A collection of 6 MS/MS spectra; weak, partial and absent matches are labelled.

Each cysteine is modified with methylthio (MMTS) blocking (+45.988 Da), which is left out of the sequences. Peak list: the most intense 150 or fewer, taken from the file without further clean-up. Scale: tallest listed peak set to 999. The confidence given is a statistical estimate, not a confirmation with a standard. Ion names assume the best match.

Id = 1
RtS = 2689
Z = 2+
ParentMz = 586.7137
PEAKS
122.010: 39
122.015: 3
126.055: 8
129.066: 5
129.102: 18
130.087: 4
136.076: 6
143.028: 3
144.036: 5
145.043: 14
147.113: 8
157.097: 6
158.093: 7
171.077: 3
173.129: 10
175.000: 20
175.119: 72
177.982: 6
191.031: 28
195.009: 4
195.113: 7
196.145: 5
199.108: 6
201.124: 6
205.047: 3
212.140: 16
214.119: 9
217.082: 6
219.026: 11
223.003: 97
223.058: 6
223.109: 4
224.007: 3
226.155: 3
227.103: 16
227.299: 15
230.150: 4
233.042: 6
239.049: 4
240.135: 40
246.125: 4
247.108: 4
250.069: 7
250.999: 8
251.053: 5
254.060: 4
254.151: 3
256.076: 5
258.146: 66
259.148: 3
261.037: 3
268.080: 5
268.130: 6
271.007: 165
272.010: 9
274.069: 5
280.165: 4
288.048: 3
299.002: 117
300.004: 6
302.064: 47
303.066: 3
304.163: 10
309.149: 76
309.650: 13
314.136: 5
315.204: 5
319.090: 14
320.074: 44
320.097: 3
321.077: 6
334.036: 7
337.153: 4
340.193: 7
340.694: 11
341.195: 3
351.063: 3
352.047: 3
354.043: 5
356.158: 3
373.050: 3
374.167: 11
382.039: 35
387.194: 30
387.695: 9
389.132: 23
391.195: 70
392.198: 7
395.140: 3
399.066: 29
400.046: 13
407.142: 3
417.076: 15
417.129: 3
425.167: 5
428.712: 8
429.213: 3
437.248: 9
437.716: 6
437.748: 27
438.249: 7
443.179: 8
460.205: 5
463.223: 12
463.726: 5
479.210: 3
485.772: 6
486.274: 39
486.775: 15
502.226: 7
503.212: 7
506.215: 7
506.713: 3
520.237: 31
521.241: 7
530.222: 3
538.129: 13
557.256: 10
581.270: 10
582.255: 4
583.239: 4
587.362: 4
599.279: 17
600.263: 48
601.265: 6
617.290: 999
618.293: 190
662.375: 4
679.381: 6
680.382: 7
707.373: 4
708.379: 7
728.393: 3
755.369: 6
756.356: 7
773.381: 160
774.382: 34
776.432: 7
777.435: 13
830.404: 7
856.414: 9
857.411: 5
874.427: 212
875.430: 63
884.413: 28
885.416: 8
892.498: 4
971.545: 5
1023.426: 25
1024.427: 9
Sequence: no peptide assigned

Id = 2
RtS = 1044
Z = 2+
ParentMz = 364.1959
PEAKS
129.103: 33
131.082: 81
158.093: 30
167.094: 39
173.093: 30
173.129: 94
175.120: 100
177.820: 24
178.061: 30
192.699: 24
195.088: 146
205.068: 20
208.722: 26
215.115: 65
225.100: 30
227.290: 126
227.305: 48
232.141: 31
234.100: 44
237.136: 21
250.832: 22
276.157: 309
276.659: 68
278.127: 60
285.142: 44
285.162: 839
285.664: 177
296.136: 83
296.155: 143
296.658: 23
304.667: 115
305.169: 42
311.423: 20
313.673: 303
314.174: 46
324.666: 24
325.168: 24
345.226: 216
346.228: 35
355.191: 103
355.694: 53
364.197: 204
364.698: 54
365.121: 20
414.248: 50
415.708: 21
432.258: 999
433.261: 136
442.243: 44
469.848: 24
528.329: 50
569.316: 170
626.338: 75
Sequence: unknown

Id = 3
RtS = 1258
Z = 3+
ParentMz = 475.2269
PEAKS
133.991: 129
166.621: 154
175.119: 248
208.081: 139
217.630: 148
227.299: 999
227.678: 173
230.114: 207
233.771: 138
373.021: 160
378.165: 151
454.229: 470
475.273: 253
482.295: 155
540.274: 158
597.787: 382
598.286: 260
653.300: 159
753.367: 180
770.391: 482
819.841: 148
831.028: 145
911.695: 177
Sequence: no peptide assigned

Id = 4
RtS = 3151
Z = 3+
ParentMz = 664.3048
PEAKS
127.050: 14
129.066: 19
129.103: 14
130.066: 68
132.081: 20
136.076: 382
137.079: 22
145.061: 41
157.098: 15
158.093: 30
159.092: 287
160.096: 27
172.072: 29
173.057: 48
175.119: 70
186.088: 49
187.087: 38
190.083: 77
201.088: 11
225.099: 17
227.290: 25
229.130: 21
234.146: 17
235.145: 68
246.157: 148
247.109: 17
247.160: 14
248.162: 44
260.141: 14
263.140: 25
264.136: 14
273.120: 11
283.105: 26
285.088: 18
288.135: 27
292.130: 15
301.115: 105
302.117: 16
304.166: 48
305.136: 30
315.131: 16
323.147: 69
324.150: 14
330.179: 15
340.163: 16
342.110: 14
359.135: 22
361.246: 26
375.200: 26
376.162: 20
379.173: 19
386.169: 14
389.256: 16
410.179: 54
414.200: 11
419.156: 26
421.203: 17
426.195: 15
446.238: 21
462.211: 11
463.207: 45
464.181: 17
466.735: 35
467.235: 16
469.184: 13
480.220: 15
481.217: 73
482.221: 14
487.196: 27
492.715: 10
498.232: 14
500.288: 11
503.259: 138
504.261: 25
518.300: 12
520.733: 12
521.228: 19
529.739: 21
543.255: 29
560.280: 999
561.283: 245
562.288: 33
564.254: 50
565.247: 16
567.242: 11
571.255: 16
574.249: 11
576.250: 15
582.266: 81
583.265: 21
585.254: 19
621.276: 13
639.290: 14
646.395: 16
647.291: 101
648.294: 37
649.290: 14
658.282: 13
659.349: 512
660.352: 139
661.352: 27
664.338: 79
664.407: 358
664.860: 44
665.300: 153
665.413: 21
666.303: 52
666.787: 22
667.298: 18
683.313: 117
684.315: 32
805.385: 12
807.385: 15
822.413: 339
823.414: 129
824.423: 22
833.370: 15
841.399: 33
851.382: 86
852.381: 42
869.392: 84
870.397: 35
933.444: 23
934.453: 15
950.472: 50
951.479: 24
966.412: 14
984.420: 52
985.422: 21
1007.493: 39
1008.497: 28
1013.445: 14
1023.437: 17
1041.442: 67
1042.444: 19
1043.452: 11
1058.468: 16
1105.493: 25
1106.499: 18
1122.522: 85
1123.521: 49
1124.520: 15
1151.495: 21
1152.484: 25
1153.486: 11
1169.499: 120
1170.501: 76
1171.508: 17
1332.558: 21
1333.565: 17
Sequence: no peptide assigned

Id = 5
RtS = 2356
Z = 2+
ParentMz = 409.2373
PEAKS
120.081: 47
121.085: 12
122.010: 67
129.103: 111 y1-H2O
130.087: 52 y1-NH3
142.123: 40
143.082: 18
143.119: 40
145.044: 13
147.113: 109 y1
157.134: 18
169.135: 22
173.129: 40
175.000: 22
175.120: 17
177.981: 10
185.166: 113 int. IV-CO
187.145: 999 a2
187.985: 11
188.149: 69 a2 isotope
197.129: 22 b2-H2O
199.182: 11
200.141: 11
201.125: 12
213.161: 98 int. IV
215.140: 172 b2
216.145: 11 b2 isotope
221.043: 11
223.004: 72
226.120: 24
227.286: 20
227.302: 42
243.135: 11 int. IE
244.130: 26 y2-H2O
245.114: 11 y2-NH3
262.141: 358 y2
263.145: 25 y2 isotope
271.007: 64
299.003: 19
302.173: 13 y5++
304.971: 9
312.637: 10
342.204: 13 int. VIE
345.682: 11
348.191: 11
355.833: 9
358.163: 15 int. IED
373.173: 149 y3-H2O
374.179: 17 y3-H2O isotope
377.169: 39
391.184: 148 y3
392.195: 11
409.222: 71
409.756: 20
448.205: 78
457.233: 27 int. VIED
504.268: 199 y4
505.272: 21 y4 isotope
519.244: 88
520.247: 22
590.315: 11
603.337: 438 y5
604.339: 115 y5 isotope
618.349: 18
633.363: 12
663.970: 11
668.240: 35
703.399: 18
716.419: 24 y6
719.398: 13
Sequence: TIVIEDK 0.98
Formula: C36H64N8O13 | Calculated mass: 816.4593 Da | Backbone bonds with an ion: 6 of 6

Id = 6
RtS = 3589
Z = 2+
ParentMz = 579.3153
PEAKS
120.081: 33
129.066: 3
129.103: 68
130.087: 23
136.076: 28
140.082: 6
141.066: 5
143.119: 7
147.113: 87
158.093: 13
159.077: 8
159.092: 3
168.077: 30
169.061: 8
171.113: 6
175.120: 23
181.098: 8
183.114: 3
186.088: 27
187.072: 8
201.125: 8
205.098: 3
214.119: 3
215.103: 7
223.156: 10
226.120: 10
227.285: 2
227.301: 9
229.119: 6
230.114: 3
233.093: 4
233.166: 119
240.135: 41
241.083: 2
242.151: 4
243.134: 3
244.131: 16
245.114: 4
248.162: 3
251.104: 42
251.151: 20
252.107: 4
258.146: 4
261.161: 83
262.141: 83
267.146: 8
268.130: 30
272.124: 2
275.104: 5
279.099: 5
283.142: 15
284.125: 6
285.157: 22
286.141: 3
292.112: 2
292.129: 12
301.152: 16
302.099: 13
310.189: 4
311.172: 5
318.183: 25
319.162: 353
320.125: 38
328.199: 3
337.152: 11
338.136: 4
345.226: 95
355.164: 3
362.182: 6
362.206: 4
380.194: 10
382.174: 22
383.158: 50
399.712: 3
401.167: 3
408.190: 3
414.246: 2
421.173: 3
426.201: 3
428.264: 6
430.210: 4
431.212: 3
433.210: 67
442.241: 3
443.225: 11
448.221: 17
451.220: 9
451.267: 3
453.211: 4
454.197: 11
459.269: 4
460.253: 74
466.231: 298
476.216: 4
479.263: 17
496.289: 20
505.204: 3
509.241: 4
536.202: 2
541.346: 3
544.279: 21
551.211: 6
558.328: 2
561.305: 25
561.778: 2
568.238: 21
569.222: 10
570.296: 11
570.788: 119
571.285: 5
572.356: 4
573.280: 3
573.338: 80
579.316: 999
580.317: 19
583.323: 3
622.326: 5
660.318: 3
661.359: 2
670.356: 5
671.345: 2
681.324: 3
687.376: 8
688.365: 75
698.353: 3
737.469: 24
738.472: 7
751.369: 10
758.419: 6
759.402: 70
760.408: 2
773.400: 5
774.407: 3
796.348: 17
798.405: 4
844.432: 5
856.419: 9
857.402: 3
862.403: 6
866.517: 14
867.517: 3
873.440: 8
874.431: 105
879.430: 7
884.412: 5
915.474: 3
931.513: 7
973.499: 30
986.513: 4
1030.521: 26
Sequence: unassigned

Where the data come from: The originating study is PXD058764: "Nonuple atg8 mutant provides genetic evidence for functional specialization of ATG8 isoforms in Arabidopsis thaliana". The analysed material came from Arabidopsis thaliana. Sample conditions: strain: Col-0; material: seedlings, 7-day-old; extract: streptavidin pull-down of biotinylated proteins, on-bead trypsin digest. For digestion, trypsin was used. Measured on Orbitrap Exploris 480 (HCD).